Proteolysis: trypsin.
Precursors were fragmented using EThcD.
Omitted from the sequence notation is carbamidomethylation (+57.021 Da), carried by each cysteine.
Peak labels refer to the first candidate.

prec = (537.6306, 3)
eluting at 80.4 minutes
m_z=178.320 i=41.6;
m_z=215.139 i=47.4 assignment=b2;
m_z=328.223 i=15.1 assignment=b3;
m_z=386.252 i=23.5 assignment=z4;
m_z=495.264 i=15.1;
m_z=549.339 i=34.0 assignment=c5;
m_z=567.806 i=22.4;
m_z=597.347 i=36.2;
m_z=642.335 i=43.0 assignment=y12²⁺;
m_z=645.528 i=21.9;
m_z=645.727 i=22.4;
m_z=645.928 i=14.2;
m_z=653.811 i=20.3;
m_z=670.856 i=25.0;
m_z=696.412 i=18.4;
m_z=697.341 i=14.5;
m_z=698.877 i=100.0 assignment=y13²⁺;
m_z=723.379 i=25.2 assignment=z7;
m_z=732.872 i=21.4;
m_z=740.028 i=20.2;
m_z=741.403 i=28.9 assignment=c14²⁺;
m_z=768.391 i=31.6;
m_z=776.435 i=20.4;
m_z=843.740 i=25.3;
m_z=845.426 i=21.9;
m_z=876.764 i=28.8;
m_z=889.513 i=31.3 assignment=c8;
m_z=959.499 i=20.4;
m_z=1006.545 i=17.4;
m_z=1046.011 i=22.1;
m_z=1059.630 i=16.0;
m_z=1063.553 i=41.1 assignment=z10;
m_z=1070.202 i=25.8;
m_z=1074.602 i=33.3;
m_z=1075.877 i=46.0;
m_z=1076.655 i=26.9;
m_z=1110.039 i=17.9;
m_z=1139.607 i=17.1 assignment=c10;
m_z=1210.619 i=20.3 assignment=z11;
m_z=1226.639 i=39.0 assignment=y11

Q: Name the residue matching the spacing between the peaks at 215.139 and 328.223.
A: A residue mass of 113.084, that of leucine or isoleucine (L/I), matches the observed gap of 113.084.

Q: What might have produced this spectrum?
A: TLIGFKPDSYSAALK - confident, 99%

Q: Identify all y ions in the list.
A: y11, y12 and y13.